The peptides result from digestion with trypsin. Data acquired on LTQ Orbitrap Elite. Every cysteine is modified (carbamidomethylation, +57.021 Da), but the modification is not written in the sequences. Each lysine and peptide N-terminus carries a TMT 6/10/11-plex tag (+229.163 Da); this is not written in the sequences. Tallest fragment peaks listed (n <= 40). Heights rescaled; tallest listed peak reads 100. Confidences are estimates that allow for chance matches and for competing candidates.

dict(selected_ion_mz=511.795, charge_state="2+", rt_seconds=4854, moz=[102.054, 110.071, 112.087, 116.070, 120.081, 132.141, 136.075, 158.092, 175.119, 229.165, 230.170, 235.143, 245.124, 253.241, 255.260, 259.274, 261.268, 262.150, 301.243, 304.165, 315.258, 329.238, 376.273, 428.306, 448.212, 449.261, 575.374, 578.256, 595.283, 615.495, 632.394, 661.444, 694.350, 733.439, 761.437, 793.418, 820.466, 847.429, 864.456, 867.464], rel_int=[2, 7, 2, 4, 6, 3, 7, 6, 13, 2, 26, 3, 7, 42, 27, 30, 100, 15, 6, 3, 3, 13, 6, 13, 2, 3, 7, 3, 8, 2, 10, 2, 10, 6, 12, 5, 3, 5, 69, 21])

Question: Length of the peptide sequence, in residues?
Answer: 7 residues.

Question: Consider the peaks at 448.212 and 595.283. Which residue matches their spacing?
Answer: The interval measures 147.071 and matches phenylalanine (F), residue mass 147.068.

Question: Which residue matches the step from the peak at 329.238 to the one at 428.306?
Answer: With a residue mass of 99.068, valine (V) matches the gap of 99.068.

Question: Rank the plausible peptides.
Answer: VVFGESR (0.99)

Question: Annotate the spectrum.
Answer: 102.054 -> E immonium; 112.087 -> R-17 immonium; 120.081 -> F immonium; 158.092 -> y1-17; 175.119 -> y1; 230.170 -> cleaved tag; 245.124 -> y2-17; 262.150 -> y2; 301.243 -> a1; 304.165 -> int(VFG); 329.238 -> b1; 428.306 -> b2; 448.212 -> y4; 575.374 -> b3; 578.256 -> y5-17; 595.283 -> y5; 632.394 -> b4; 694.350 -> y6; 733.439 -> a5; 761.437 -> b5

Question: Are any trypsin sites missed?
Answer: Zero missed sites.

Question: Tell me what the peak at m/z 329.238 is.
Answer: m/z 329.238 is assigned as b1, that is, the first residue (V), charge 1+.

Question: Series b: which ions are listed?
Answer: b1, b2, b3, b4 and b5.

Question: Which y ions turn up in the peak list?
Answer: y1, y2, y4, y5 and y6.